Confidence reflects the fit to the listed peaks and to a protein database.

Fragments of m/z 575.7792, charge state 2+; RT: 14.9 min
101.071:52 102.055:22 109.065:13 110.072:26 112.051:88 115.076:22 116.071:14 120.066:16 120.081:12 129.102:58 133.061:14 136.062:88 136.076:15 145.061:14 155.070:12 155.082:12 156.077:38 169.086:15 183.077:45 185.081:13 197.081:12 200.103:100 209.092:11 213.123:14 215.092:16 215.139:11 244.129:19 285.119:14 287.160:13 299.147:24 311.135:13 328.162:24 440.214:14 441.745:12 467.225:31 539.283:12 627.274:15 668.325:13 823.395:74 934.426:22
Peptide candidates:
1) AQQPVNEVEH, probability 0.99
Modifications: none
Chemical formula: C48H75N15O18
Calculated monoisotopic mass: 1149.5415 Da
Precursor mass error: +2.1 ppm
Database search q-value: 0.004
Source protein: NADH dehydrogenase [ubiquinone] iron-sulfur protein 6, mitochondrial (Ndufs6, P52503)
Precursor neutral mass: 1149.544 Da
Order not fixed by the main ion series: A1-Q2, P4-V5, N6-V8
Fragment assignments:
101.071 52 imm Q
102.055 22 imm E
109.065 13 unassigned
110.072 26 imm H
112.051 88 unassigned
115.076 22 unassigned
116.071 14 unassigned
120.066 16 unassigned
120.081 12 unassigned
129.102 58 unassigned
133.061 14 unassigned
136.062 88 unassigned
136.076 15 unassigned
145.061 14 unassigned
155.070 12 unassigned
155.082 12 unassigned
156.077 38 y(1)
169.086 15 unassigned
183.077 45 b(2)-NH3
185.081 13 unassigned
197.081 12 unassigned
200.103 100 b(2)
209.092 11 unassigned
213.123 14 unassigned
215.092 16 unassigned
215.139 11 unassigned
244.129 19 unassigned
285.119 14 y(2)
287.160 13 unassigned
299.147 24 unassigned
311.135 13 b(3)-NH3
328.162 24 b(3)
440.214 14 internal-PVNE
441.745 12 unassigned
467.225 31 y(8)-H2O(2+)
539.283 12 internal-PVNEV
627.274 15 y(5)
668.325 13 internal-PVNEVE
823.395 74 y(7)
934.426 22 y(8)-NH3

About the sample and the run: Sample origin: Mus musculus. The sample: material: brain; strain: C57BL/KS; genotype: Lepr db/+; health: lean control; time: age 15 weeks. Digestion protocol: none (no protease). Fragment ions were generated by HCD.